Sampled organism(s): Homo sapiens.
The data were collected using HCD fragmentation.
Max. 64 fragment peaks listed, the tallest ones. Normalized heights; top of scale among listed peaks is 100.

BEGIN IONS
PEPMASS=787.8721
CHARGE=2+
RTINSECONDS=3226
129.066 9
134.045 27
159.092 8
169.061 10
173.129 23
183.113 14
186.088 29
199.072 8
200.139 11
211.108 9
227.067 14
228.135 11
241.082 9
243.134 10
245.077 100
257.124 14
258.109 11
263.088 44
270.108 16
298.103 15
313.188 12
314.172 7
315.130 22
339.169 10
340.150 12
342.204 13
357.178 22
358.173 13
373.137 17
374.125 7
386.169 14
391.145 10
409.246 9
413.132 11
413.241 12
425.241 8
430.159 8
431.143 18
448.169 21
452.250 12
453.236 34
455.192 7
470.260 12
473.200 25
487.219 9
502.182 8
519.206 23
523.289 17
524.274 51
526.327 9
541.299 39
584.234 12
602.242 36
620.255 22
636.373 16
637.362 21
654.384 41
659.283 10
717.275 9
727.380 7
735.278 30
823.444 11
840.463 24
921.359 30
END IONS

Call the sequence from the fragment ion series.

A neutral mass of 1573.730 Da follows from the precursor at m/z 787.8721 with charge 2+.

y series read C-terminus first; origin at water plus a proton (19.018):
y1 134.045: +115.027 = D
y2 263.088: +129.043 = E
y3 391.145: +128.057 = Q
y4 448.169: +57.024 = G
y5 519.206: +71.037 = A
y6 620.255: +101.049 = T
y7 735.278: +115.023 = D
y8 921.359: +186.081 = W
The gap from the last y ion to the whole peptide (MH+) is 653.38, which corresponds to a gap, left open

Stepping through the b ions from the N-terminus, beginning from a proton (1.007):
b2 228.135: +227.128 = a gap consistent with A + R, or L/I + N, or Q + V
b3 357.178: +129.043 = E
b4 470.260: +113.082 = L/I
b5 541.299: +71.039 = A
b6 654.384: +113.085 = L/I
b7 840.463: +186.079 = W

Sequence with mass gaps: [gap 227.128]ELALWDTAGQED. Each L may be isoleucine.

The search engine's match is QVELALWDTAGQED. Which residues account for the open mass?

227.128 = QV (calculated 227.127)
The peptide's calculated mass is 1573.726 Da.

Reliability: 0.99
Fragment ions:
- 134.045: y1
- 263.088: y2
- 391.145: y3
- 448.169: y4
- 519.206: y5
- 620.255: y6
- 735.278: y7
- 921.359: y8
- 228.135: b2
- 357.178: b3
- 470.260: b4
- 541.299: b5
- 654.384: b6
- 840.463: b7
- 245.077: y2-H2O
- 373.137: y3-H2O
- 374.125: y3-NH3
- 430.159: y4-H2O
- 431.143: y4-NH3
- 502.182: y5-NH3
- 602.242: y6-H2O
- 717.275: y7-H2O
- 211.108: b2-NH3
- 339.169: b3-H2O
- 340.150: b3-NH3
- 452.250: b4-H2O
- 453.236: b4-NH3
- 523.289: b5-H2O
- 524.274: b5-NH3
- 636.373: b6-H2O
- 637.362: b6-NH3
- 823.444: b7-NH3
- 200.139: a2
- 129.066: int AG
- 186.088: int GQ
- 243.134: int EL
- 257.124: int AGQ
- 258.109: int QE
- 314.172: int ELA
- 315.130: int GQE
- 342.204: int VEL
- 358.173: int TAGQ
- 386.169: int AGQE
- 413.241: int VELA
- 159.092: Imm-W